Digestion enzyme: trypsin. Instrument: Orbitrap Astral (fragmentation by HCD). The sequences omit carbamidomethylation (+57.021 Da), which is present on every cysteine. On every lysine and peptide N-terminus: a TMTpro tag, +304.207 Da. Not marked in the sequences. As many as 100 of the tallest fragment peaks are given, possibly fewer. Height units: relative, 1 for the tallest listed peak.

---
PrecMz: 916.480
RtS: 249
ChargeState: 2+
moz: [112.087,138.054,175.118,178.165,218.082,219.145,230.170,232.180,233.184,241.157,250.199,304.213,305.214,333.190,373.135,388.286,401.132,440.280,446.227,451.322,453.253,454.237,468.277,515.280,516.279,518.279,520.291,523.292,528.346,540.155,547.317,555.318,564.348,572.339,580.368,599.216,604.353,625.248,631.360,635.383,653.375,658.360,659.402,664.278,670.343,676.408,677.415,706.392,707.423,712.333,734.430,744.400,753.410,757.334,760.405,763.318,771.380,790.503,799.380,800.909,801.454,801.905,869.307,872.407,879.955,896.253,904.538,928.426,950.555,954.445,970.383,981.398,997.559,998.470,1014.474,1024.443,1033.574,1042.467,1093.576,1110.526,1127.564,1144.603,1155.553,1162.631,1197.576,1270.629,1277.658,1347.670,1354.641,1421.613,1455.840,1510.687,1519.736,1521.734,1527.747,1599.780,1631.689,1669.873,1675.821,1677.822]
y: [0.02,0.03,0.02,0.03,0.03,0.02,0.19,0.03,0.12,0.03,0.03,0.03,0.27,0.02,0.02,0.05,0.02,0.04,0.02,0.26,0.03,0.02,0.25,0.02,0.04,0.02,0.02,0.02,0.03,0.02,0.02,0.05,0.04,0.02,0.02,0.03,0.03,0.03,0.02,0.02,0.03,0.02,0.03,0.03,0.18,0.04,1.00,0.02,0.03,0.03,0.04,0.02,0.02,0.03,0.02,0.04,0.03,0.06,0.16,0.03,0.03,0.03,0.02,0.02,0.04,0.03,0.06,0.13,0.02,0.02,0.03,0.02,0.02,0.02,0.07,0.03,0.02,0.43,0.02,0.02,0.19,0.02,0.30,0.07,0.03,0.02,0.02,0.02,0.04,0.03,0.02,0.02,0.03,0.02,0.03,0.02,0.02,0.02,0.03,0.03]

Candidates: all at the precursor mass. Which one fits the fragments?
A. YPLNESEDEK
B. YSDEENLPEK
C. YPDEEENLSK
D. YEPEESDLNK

B
b and y ions matched in the spectrum: 3 for A, 15 for B, 2 for C and 2 for D.

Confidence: secure, 99%
Annotation:
- 677.415: y3
- 1042.467: b6
- 1155.553: b7
- 305.214: tag ion
- 451.322: y1
- 468.277: b1
- 1127.564: a7
- 670.343: b3
- 799.380: b4
- 928.426: b5
- 1014.474: a6
- 1162.631: y7
- 904.538: y5
- 790.503: y4
- 555.318: b2
- 440.280: a1
- 659.402: y3-H2O
- 1024.443: b6-H2O
- 1347.670: y9-NH3
- 373.135: internal EEN
- 580.368: y2
- 1277.658: y8
- 1033.574: y6